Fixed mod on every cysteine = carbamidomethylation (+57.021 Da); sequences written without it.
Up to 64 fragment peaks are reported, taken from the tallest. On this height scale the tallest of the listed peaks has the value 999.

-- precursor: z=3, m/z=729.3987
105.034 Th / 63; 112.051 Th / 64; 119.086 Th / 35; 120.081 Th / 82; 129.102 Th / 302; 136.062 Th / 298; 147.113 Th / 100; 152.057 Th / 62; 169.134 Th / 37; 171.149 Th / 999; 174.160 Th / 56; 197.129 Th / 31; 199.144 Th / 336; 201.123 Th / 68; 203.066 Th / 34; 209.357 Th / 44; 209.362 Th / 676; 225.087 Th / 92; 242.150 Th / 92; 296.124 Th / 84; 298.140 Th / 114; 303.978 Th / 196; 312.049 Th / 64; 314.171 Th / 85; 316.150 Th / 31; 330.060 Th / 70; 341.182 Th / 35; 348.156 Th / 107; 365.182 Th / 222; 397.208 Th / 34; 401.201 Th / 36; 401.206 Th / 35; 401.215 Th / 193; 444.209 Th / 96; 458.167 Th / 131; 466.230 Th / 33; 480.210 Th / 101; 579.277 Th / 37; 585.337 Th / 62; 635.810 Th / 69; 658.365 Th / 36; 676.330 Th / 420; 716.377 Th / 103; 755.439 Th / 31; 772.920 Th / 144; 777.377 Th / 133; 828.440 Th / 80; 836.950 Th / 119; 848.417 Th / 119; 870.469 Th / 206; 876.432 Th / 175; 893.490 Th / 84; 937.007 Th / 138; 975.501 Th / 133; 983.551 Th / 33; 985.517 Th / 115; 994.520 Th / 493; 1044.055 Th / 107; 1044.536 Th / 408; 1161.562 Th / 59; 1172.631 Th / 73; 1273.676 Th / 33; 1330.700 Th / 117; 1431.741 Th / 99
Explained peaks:
y1 +K	147.113
y2 +W(diox)	365.182
y3 +D	480.210
y4 +V	579.277
y5 +P	676.330
y6 +T	777.377
y7 +A	848.417
y9 +PV	1044.536
y10 +K	1172.631
y11 +T	1273.676
y12 +G	1330.700
y13 +T	1431.741
y13 2+	716.377
y14 2+ +L	772.920
y15 2+ +Q	836.950
y16 2+ +L	893.490
y17 2+ +S	937.007
y18 2+ +D	994.520
y19 2+ +V	1044.055
b2 +VV	199.144
b3 +D	314.171
b4 +S	401.201
y1-H2O	129.102
y2-NH3	348.156
y15-NH3 2+	828.440
y18-H2O 2+	985.517
a2	171.149
PV-CO internal	169.134
PV internal	197.129
SL internal	201.123
DS internal	203.066
LQ internal	242.150
DSL-H2O internal	298.140
DSL internal	316.150
DSLQ internal	444.209
Suggested sequence: VVDSLQLTGTKPVATPVDW(diox)K
Assignment confidence: probable
Calculated mass: 2185.1630 Da | Error: +5.1 ppm | Cleavages seen: 18 of 19 | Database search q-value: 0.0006 | Protein match: Peroxiredoxin-6 (Prdx6, O08709) | Observed mass: 2185.174 Da | Residues the ladder does not order: P12-V13

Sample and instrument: The biological material was derived from Mus musculus. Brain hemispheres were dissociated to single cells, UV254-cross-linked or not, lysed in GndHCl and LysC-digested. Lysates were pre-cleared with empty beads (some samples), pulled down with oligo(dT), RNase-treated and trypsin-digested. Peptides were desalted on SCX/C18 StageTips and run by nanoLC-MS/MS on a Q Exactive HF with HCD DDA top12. Experimental condition: material: brain hemisphere dissociated cells; genotype: wild type (R6/2 littermate); treatment: not cross-linked; extract: oligo(dT) pull-down of RNA-bound peptides; method: Q Exactive HF, C18 nanoLC, DDA. Enzyme used for proteolysis: trypsin. Fragmentation type: HCD.